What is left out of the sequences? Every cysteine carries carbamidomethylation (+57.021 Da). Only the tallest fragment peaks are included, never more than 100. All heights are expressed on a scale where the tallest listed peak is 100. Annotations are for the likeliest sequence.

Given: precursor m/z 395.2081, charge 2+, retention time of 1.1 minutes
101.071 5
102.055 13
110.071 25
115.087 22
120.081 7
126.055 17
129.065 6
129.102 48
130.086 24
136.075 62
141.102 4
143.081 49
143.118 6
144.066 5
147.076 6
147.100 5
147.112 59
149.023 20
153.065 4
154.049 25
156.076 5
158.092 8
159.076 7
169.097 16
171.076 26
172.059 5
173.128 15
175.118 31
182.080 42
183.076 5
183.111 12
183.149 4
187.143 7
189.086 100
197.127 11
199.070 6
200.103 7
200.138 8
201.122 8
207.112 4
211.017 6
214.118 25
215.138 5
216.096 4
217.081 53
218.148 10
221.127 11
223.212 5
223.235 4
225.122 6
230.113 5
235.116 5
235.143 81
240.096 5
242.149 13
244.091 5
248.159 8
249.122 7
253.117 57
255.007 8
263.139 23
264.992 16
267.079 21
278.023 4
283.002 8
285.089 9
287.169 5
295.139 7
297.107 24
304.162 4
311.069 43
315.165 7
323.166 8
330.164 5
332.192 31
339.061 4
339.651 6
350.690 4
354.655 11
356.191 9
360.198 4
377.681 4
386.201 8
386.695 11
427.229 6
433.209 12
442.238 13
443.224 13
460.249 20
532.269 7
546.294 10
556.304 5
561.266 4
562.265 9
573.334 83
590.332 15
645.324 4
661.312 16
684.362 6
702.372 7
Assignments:
mz,ion
101.071,immonium Q
102.055,immonium E
129.102,y1-H2O
130.086,y1-NH3
147.112,y1
189.086,a2
199.070,b2-H2O
200.138,y2-H2O
201.122,y2-NH3
217.081,b2
218.148,y2
287.169,y5^2
315.165,y3-NH3
330.164,b3
332.192,y3
356.191,internal-LQN
386.201,precursor-H2O^2
386.695,precursor-NH3^2
427.229,internal-LQNA
442.238,y4-H2O
443.224,y4-NH3
460.249,y4
556.304,y5-NH3
573.334,y5
684.362,y6-H2O
702.372,y6
Possible peptides:
1. SELQNAK (90%)
2. SEIQNAK (5%)
Leucine and isoleucine cannot be told apart here.
Mods: none; Bonds covered: 6 of 6; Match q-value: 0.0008; Precursor neutral mass: 788.402 Da; Order taken from the database: none

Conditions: Organism of origin: Arabidopsis thaliana. Anthers at flower stages 12-15 were collected; proteins were immunoprecipitated via the FLAG or GFP tag and analysed by LC-MS/MS on an LTQ instrument. Digestion was done with trypsin. The instrument in this experiment was LTQ; ions were fragmented by HCD.